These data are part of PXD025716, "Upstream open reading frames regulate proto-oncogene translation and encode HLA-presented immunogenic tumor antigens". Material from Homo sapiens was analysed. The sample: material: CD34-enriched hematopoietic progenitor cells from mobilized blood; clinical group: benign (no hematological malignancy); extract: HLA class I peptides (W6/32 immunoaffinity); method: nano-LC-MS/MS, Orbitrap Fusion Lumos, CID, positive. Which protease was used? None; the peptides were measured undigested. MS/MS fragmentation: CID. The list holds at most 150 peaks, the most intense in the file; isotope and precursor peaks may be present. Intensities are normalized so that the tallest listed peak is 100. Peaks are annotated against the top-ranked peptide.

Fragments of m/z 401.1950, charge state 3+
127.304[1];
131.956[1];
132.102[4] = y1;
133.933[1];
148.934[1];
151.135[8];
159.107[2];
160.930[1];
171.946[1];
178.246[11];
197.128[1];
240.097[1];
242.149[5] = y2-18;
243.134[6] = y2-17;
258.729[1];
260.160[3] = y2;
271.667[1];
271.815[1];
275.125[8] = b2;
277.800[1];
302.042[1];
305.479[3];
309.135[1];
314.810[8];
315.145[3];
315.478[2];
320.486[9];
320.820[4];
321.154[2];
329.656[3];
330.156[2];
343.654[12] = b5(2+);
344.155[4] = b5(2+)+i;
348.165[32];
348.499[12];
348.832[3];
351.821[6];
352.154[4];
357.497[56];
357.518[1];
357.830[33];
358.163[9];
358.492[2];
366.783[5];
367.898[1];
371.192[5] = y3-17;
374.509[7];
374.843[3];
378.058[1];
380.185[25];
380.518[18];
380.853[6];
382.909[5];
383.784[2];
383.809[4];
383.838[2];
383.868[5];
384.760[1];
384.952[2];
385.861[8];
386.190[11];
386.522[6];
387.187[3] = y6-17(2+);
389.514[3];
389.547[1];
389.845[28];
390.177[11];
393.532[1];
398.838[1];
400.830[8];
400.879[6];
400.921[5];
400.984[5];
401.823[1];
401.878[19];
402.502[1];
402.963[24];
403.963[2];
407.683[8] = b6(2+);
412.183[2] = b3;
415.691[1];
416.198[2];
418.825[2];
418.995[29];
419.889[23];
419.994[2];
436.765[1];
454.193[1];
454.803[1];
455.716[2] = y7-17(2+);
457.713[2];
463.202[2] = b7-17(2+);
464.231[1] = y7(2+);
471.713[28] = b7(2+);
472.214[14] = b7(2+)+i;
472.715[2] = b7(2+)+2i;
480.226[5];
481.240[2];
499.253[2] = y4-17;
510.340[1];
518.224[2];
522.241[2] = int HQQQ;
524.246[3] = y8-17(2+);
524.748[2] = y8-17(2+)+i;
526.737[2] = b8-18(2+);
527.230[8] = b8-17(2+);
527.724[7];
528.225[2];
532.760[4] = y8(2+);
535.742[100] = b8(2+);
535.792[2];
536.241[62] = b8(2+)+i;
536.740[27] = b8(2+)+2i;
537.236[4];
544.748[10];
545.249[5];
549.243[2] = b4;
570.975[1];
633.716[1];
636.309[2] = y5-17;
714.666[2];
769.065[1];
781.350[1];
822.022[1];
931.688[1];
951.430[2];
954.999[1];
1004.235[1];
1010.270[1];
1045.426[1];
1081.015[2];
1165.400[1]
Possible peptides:
1. HHHHHQQQL [99%]
Molecular formula: C51H72N22O13
Monoisotopic mass: 1200.5649 Da
Error: -1.5 ppm
Bonds covered: 8 of 8
Protein match: Poly [ADP-ribose] polymerase tankyrase-1 (TNKS, O95271)
Location: 10-18
Observed mass: 1200.563 Da
Order taken from the database: none